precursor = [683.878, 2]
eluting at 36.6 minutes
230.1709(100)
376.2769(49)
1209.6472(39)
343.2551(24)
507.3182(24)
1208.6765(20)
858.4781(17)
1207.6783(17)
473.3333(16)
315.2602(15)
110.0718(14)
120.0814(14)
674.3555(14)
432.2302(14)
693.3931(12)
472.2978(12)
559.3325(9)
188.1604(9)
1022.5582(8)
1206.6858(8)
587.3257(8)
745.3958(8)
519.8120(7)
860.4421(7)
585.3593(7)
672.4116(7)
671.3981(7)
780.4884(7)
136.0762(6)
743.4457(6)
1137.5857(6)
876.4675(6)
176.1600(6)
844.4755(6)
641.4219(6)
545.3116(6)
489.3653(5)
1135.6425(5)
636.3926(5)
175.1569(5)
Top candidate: [TMT6plex]-SDLEWMK[TMT6plex], 99%
PTMs: a TMT 6/10/11-plex tag on the N-terminus and a TMT 6/10/11-plex tag on K7; Elemental formula: C56[13C]8H101N11[15N]2O17S; Theoretical neutral mass: 1365.7368 Da; Cleavages seen: 5 of 6; Protein match: Nebulin (NEB, P20929); Neutral mass: 1365.741 Da; Residues the ladder does not order: S1-D2
Interpreted peaks:
| m/z | ion |
|---|---|
| 230.1709 | cleaved tag |
| 376.2769 | y1 |
| 432.2302 | b2 |
| 507.3182 | y2 |
| 545.3116 | b3 |
| 674.3555 | b4 |
| 693.3931 | y3 |
| 860.4421 | b5 |

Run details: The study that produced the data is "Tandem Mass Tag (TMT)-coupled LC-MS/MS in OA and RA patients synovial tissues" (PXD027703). This one is from Homo sapiens. The sample: run type: fraction series; material: synovial tissue; mixed groups: rheumatoid arthritis pools and osteoarthritis pools; extract: high pH reversed-phase peptide fraction. Protein cleavage by trypsin. How were the spectra acquired? On Q Exactive, using HCD.